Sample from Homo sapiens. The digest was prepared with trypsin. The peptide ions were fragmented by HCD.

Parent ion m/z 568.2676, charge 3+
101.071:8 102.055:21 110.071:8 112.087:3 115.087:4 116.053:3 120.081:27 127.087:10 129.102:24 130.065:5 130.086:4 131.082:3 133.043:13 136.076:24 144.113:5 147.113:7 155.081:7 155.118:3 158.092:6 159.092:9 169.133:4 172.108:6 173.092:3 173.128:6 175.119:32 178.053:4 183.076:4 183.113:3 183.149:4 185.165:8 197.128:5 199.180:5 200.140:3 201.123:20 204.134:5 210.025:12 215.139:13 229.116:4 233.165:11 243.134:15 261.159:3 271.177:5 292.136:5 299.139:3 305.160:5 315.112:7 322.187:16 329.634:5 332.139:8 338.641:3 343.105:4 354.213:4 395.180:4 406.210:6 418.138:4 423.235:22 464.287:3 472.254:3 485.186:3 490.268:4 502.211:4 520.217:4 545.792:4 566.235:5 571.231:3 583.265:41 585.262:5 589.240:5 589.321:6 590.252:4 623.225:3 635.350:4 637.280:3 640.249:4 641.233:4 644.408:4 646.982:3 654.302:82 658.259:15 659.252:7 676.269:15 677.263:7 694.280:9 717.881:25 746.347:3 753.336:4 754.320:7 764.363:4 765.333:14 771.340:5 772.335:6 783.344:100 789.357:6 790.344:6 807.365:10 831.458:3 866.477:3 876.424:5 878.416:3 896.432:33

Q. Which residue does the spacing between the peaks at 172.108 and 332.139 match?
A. gap=160.031; residue=cysteine (C) with carbamidomethylation; residue mass=160.031

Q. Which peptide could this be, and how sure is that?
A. (carb)-KC(cam)STSSLLEAC(cam)TFR - 99%

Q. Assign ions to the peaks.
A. 783.344 [y6], 654.302 [y5], 583.265 [y4], 896.432 [y7], 175.119 [y1], 120.081 [imm. F], 423.235 [y3], 102.055 [imm. E], 201.123 [internal SL], 322.187 [y2], 676.269 [b6-H2O], 243.134 [internal LE], 765.333 [y6-H2O], 133.043 [imm. C(cam)], 215.139 [internal LE-CO], 807.365 [b7], 694.280 [b6], 332.139 [b2], 315.112 [b2-NH3], 789.357 [b7-H2O], 790.344 [b7-NH3], 172.108 [b1], 173.128 [internal SL-CO], 406.210 [y3-NH3], 158.092 [y1-NH3], 589.240 [b5-H2O], 305.160 [y2-NH3], 566.235 [y4-NH3], 144.113 [a1], 292.136 [y4++], 395.180 [b7-H2O++], 502.211 [b4-H2O], 520.217 [b4], 112.087 [imm. R-NH3], 183.113 [internal SL-H2O], 878.416 [y7-H2O], 637.280 [y5-NH3], 338.641 [b6-H2O++]

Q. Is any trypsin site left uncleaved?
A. 1: after K1.

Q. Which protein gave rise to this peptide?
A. Serotransferrin (TF, P02787), residues 683 to 696.